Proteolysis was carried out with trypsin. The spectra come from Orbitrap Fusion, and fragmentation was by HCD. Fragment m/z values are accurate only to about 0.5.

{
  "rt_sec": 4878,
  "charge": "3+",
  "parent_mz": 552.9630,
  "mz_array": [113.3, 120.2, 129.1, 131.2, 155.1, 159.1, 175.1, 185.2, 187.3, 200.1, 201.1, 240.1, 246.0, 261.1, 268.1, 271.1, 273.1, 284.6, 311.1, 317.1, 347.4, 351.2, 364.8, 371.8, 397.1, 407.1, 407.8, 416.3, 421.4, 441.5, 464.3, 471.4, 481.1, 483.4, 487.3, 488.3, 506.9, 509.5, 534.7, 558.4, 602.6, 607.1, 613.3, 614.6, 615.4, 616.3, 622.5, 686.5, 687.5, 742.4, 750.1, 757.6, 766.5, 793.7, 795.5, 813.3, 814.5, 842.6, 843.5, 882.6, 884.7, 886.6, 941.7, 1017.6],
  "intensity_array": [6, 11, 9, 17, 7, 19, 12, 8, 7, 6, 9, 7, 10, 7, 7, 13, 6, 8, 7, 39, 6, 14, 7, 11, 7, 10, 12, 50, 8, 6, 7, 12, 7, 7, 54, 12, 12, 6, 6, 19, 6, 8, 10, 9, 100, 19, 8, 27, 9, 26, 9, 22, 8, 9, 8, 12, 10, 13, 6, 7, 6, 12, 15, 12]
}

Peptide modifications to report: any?
No, none.

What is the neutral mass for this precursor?
1655.867 Da; that is (m/z − 1.00728) times 3.

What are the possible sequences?
1. GTPGLTLMEAAGAAVAAR [high]

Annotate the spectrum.
615.4 y7, 487.3 y5, 416.3 y4, 317.1 y3, 686.5 y8, 757.6 y9, 558.4 y6, 159.1 b2, 131.2 a2, 175.1 y1, 886.6 y10, 1017.6 y11, 488.3 y5 M+1, 750.1 y16(2+), 687.5 y8 M+1, 622.5 b7-18, 882.6 b9-18

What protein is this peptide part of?
Bifunctional NAD(P)H-hydrate repair enzyme (nnrE, A0AAX3WP31), residues 31 to 48.

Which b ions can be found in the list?
b2.

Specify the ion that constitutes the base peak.
Ion: y7. m/z: 615.4. Corresponds to the last 7 residues (GAAVAAR), charge 1+.

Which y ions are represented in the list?
y1, y3, y4, y5, y6, y7, y8, y9, y10, y11 and y16.